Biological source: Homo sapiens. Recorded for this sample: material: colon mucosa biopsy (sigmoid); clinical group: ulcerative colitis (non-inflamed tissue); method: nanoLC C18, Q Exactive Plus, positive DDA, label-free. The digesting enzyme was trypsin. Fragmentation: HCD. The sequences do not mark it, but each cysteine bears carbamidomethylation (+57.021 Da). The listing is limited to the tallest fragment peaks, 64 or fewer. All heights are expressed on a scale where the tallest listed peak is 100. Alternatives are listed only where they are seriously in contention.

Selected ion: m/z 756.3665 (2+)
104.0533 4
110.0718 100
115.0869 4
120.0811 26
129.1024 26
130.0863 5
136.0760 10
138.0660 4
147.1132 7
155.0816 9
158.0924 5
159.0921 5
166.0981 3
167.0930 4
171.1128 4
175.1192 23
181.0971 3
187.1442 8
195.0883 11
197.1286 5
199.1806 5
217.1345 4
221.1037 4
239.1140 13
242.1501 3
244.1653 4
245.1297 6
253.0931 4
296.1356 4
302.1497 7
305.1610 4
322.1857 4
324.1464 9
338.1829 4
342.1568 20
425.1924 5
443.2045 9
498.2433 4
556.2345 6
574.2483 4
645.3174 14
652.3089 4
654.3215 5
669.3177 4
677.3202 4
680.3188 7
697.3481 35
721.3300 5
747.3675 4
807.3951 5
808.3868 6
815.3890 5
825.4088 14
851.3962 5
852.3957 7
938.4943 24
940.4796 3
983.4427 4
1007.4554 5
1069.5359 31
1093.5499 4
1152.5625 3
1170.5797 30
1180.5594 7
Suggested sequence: FGHTMLQPFMFR
Confidence: very strong
Other possibilities: n/a
Modifications: none
Molecular formula: C71H102N18O15S2
Calculated monoisotopic mass: 1510.7213 Da
Explained intensity: 73%
Protein match: Eosinophil peroxidase (EPX, P11678)
Neutral mass: 1510.718 Da
Marked peaks: 110.0718 is imm(H), 697.3481 is y5, 1069.5359 is y8, 1170.5797 is y9, 120.0811 is imm(F), 938.4943 is y7, 175.1192 is y1, 342.1568 is b3, 645.3174 is y10-H2O(2+), 825.4088 is y6, 239.1140 is internal HT, 195.0883 is internal GH, 443.2045 is b4, 324.1464 is b3-H2O, 680.3188 is y5-NH3, 245.1297 is internal PF, 808.3868 is y6-NH3, 556.2345 is b5-H2O, 425.1924 is b4-H2O, 158.0924 is y1-NH3, 654.3215 is y10(2+), 815.3890 is b7, 574.2483 is b5, 305.1610 is y2-NH3, 296.1356 is internal GHT, 104.0533 is imm(M), 167.0930 is internal GH-CO, 669.3177 is b11(2+), 322.1857 is y2, 747.3675 is p-H2O(2+), 221.1037 is internal HT-H2O, 217.1345 is internal PF-CO, 242.1501 is internal LQ, 1152.5625 is y9-H2O